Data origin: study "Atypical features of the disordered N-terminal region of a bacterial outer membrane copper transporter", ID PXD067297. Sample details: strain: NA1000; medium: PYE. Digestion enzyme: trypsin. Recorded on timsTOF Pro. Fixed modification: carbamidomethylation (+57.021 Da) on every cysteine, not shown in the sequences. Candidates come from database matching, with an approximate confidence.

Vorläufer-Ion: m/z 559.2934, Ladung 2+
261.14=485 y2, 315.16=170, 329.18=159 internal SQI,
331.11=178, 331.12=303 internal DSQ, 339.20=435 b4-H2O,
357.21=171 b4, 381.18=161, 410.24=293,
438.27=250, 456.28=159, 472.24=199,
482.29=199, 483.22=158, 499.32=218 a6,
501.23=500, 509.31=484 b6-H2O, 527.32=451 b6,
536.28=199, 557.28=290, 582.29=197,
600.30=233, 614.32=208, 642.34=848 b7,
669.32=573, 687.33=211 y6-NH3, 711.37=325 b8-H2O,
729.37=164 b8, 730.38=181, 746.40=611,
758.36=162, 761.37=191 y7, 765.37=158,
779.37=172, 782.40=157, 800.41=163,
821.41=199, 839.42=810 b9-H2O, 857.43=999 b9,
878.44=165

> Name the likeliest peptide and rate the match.
VASVGLDSQIE
ID confidence: very high

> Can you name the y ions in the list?
y2 and y7.